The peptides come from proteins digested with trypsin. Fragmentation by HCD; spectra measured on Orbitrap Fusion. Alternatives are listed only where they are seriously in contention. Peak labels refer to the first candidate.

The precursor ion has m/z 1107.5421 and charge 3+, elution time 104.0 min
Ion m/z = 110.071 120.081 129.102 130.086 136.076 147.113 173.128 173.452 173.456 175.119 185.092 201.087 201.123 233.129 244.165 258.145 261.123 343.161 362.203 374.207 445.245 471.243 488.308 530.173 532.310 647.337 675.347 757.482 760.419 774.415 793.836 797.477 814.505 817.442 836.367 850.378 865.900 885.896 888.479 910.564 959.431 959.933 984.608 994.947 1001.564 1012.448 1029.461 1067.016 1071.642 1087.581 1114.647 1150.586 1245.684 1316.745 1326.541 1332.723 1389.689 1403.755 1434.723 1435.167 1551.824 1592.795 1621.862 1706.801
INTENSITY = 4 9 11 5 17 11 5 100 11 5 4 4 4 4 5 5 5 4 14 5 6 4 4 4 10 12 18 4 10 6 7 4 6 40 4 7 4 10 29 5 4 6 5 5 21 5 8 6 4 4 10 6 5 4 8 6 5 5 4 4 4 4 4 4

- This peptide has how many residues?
  A total of 30 residues.

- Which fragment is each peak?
  147.113 (y1), 362.203 (y3), 532.310 (y5), 647.337 (y6), 760.419 (y7), 817.442 (y8), 888.479 (y9), 1001.564 (y10), 1114.647 (y11), 1245.684 (y12), 1332.723 (y13), 1403.755 (y14), 1621.862 (y16), 1326.541 (b11), 793.836 (b13^2+), 850.378 (b14^2+), 885.896 (b15^2+), 959.431 (b16^2+), 994.947 (b17^2+), 129.102 (y1-H2O), 130.086 (y1-NH3), 258.145 (y5-NH3^2+), 1029.461 (b18-H2O^2+), 201.123 (a2), 233.129 (internal-PY-CO), 261.123 (internal-PY), 343.161 (internal-GIDG), 374.207 (internal-PYL), 445.245 (internal-PYLA), 120.081 (imm. F), 136.076 (imm. Y), 959.933 (b16^2+ M+1)

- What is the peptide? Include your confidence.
  * VEM[Oxidation]RFPDSTSC[Carbamidomethyl]PYLAFASMLLAGIDGINTK (confidence 0.99)

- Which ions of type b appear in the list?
  b11, b13, b14, b15, b16 and b17.